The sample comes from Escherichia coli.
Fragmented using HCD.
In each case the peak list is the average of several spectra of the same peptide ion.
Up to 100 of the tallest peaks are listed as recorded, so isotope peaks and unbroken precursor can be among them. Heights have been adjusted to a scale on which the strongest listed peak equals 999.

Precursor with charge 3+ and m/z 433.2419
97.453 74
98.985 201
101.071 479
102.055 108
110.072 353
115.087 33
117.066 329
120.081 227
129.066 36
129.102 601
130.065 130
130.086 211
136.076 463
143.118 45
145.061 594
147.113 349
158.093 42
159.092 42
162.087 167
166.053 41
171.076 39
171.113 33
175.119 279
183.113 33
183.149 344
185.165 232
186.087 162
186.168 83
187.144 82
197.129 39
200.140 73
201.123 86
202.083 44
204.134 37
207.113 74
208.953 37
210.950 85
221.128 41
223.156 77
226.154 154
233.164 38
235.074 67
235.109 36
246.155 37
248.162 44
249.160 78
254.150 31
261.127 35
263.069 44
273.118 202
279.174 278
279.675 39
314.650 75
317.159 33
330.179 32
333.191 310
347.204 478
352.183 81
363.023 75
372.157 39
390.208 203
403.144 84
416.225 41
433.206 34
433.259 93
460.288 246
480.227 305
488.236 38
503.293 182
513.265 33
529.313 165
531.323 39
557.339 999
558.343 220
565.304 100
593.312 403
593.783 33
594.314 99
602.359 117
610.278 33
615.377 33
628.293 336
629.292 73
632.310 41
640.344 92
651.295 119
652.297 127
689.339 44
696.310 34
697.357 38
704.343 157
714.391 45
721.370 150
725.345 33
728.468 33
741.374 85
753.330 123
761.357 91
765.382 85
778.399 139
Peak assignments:
y1 175.119
y2 246.155
y3 347.204
y4 460.288
y5 557.339
y5^2 279.174
b2 226.154
b5 513.265
b6 628.293
b6^2 314.650
b7 741.374
y1-17 158.093
y3-17 330.179
b6-18 610.278
internal TGED 403.144
imm(E) 102.055
y5^2 isotope 279.675
y5 isotope 558.343
b6 isotope 629.292
Suggested sequence: PKTGEDIPITAR
Conf.: 0.99
Also possible: none in contention
Chemical formula: C56H96N16O19 | Backbone bonds with an ion: 8 of 11 | Protein: Integration host factor subunit alpha (ihfA, P0A6X7) | Species: Escherichia coli | Residues the ladder does not order: P1-K2, T3-E5